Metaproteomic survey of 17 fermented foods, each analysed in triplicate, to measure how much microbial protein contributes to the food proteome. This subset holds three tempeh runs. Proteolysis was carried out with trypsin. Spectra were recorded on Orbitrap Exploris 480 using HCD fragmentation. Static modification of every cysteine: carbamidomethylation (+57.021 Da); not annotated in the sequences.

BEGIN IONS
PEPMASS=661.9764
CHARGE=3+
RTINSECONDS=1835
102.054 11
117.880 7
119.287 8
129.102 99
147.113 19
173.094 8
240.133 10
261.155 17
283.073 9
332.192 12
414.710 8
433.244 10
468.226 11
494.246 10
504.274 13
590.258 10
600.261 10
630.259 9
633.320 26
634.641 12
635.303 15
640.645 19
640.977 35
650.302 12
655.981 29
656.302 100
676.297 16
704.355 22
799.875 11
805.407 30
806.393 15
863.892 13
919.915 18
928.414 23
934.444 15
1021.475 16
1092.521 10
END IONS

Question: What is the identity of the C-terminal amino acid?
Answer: That is lysine (K).

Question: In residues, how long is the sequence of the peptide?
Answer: Residue count: 18.

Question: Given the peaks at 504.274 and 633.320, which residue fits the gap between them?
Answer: For a gap of 129.046, the match is glutamate (E), with residue mass 129.043.

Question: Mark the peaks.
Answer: 102.054 = E immonium | 129.102 = y1-H2O | 147.113 = y1 | 173.094 = int TA | 240.133 = b2-H2O | 261.155 = y2 | 332.192 = y3 | 433.244 = y4 | 504.274 = y5 | 590.258 = b10^2 | 633.320 = y6 | 640.645 = p-CH4SO^3 | 640.977 = p-CH4SO^3 isotope | 655.981 = p-H2O^3 | 656.302 = p-NH3^3 | 676.297 = b12^2 | 704.355 = y7 | 805.407 = y8 | 863.892 = y16^2 | 928.414 = y17^2 | 934.444 = y9 | 1021.475 = y10 | 1092.521 = y11

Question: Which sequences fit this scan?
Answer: KEETKEM[+15.9949]ASETAEATANK (prob. 99%)

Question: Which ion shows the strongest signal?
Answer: The ion observed at m/z 656.302 is p-NH3^3. It represents the whole peptide after loss of ammonia.

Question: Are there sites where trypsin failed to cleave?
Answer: Number missed: 2, directly after K1 and K5.